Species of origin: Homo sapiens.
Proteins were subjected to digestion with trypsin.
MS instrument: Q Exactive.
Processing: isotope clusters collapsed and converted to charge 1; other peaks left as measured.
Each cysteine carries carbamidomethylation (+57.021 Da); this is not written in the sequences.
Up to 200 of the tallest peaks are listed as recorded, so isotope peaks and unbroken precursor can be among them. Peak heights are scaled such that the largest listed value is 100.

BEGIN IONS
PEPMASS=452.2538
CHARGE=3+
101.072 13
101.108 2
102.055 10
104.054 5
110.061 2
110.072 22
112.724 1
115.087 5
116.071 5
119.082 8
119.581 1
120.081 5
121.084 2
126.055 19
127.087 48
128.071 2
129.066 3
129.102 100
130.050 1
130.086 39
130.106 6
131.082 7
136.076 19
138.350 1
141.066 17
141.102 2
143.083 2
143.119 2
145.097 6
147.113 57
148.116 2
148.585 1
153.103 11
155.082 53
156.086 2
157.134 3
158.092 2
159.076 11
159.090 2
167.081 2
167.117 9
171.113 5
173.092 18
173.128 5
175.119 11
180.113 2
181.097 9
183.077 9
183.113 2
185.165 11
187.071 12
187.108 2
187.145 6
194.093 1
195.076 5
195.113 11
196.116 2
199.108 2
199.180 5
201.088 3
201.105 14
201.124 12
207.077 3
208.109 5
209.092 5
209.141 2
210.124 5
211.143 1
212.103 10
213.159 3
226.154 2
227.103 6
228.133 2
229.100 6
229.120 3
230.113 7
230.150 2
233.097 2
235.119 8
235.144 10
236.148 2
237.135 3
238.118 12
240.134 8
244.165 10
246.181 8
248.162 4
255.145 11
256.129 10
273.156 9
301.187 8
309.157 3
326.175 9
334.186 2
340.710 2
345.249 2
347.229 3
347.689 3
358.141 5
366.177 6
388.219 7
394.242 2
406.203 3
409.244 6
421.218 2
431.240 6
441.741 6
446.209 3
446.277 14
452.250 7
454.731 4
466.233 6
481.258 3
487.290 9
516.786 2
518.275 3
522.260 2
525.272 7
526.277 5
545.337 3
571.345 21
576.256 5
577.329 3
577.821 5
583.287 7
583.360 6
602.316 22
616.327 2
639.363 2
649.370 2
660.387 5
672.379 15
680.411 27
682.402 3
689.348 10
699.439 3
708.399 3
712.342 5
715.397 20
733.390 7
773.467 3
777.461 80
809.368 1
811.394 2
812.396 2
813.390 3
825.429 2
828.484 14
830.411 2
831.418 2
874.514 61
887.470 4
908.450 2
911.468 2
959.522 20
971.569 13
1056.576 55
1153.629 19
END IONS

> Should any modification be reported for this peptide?
No, none.

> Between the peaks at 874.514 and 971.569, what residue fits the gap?
For a gap of 97.055, the match is proline (P), with residue mass 97.053.

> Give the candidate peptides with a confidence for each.
GPTQPPPPHVSIK
Probability correct: 99%

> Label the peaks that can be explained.
147.113 y1; 347.229 y3; 583.360 y5; 680.411 y6; 340.710 y6++; 777.461 y7; 874.514 y8; 971.569 y9; 649.370 y12++; 155.082 b2; 256.129 b3; 129.102 y1-H2O; 130.086 y1-NH3; 238.118 b3-H2O; 366.177 b4-H2O; 127.087 a2; 228.133 a3; 334.186 PHV internal; 421.218 PHVS internal; 431.240 PPHV internal; 518.275 PPHVS internal; 526.277 PPPPH internal; 101.072 immonium Q; 101.108 immonium K; 110.072 immonium H; 130.106 y1-H2O isotope; 148.116 y1 isotope; 156.086 b2 isotope

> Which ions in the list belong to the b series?
b2 and b3.